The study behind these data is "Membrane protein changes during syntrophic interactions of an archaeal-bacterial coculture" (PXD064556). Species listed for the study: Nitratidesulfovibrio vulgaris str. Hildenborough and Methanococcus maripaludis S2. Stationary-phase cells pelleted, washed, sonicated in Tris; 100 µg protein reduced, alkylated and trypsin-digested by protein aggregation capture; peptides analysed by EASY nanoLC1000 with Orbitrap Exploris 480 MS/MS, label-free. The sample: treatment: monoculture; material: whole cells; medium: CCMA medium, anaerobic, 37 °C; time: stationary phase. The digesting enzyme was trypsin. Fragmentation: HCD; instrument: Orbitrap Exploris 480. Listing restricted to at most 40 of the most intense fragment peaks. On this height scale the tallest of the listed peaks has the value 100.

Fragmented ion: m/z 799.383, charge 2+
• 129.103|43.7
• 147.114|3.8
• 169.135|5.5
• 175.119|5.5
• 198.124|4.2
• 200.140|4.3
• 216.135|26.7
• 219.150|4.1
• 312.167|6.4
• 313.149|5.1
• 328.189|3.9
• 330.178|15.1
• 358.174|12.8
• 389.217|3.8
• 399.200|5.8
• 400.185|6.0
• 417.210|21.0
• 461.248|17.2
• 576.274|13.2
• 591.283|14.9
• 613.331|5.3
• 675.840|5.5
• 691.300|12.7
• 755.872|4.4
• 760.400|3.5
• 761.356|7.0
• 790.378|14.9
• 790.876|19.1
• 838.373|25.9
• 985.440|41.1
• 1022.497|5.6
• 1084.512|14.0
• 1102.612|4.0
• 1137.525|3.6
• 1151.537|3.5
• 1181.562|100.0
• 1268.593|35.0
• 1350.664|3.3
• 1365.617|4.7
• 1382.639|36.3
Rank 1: SKNSPVFFDDASGAR (99%)
Theoretical neutral mass: 1596.7532 Da
Matched intensity: 82%
Source protein: UPF0425 pyridoxal phosphate-dependent protein MMP0002 (MMP0002, Q6M1B4)
Taxon: Methanococcus maripaludis
Measured neutral mass: 1596.751 Da
Stretches of unproven order: A11-A14
Explained peaks: 175.119 y1, 198.124 b2-H2O, 216.135 b2, 312.167 b3-H2O, 313.149 b3-NH3, 330.178 b3, 389.217 a4, 399.200 b4-H2O, 400.185 b4-NH3, 417.210 b4, 461.248 y5, 576.274 y6, 591.283 y11^2, 613.331 b6, 691.300 y7, 755.872 y14^2, 760.400 b7, 790.378 prec-H2O^2, 790.876 prec-NH3^2, 838.373 y8, 985.440 y9, 1022.497 b9, 1084.512 y10, 1137.525 b10, 1181.562 y11, 1268.593 y12, 1365.617 y13-NH3, 1382.639 y13